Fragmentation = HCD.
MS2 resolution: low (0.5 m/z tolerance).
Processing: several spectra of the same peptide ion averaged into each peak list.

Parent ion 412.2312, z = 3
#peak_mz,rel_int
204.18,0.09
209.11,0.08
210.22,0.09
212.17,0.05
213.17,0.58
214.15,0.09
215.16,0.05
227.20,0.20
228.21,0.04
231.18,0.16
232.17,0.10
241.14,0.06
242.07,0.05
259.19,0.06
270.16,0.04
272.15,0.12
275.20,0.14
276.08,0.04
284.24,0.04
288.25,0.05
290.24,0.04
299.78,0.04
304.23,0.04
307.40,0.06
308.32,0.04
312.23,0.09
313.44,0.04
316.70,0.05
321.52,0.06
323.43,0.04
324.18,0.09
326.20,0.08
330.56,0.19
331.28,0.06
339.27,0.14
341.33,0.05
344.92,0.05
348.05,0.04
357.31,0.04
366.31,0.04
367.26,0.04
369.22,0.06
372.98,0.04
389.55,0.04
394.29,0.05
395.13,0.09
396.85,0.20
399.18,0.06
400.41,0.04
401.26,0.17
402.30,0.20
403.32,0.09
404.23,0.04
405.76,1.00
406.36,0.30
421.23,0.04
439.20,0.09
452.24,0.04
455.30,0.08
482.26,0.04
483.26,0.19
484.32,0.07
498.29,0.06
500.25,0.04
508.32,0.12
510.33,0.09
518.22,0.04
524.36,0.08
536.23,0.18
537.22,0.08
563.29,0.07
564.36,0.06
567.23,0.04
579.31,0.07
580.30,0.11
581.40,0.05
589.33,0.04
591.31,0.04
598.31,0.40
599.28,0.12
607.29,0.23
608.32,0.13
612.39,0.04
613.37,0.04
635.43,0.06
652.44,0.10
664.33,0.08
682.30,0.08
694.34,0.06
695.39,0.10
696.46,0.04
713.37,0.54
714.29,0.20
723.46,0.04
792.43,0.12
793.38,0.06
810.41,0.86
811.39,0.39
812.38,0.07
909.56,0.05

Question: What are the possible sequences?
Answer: VIIVPDGEHAGK [confident, 99%]

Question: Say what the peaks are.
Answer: [(204.18, "y(2)"), (275.20, "y(3)"), (598.31, "y(6)"), (713.37, "y(7)"), (810.41, "y(8)"), (405.76, "y(8)++"), (909.56, "y(9)"), (455.30, "y(9)++"), (213.17, "b(2)"), (326.20, "b(3)"), (694.34, "b(7)"), (394.29, "y(4)-H2O"), (580.30, "y(6)-H2O"), (695.39, "y(7)-H2O"), (792.43, "y(8)-H2O"), (396.85, "y(8)-H2O++"), (581.40, "y(6)-H2O M+1"), (599.28, "y(6) M+1"), (696.46, "y(7)-H2O M+1"), (714.29, "y(7) M+1"), (811.39, "y(8) M+1")]

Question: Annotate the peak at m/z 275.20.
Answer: The ion observed at m/z 275.20 is y(3). It represents the last 3 residues (AGK), charge 1+.

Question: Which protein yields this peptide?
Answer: Uncharacterized transcriptional regulator YjhU (yjhU, P39356), residues 84 to 95.

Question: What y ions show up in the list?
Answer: y2, y3, y6, y7, y8 and y9.